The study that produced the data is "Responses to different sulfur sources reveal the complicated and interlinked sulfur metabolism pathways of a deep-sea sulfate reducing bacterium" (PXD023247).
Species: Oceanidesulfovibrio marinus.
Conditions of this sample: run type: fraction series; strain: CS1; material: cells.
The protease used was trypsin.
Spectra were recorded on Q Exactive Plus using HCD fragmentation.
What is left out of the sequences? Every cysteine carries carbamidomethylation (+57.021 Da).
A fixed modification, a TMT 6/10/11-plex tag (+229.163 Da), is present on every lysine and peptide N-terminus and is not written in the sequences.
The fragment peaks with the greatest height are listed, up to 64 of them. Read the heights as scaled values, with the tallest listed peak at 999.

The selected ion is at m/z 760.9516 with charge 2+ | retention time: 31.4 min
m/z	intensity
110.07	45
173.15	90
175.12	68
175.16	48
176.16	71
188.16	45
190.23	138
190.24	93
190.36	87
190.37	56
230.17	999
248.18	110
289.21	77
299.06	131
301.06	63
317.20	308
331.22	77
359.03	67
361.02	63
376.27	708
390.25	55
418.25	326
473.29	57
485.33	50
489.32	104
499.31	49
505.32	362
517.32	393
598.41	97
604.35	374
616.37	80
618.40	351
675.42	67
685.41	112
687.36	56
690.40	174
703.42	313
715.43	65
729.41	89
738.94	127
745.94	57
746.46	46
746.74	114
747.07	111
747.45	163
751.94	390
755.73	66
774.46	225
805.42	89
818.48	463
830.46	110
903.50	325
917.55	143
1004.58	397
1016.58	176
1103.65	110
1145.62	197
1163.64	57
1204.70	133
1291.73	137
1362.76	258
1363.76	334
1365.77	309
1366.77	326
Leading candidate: STVSVAEIEK [very strong, 99%]
Modifications: only the fixed ones
Chemical formula: C61[13C]8H119N13[15N]2O22
Taxon: Oceanidesulfovibrio marinus
Observed mass: 1519.889 Da
Peak labels: 230.17 is intact tag; 376.27 is y1; 818.48 is y5; 1004.58 is y7; 517.32 is b3; 751.94 is precursor-18^2; 604.35 is b4; 505.32 is y2; 618.40 is y3; 418.25 is b2; 903.50 is b7; 703.42 is b5; 317.20 is b1; 774.46 is b6; 1145.62 is b9; 1016.58 is b8; 747.45 is y4; 917.55 is y6; 1204.70 is y9; 685.41 is b5-18; 1103.65 is y8; 489.32 is a3; 289.21 is a1; 675.42 is a5; 390.25 is a2; 499.31 is b3-18; 746.46 is a6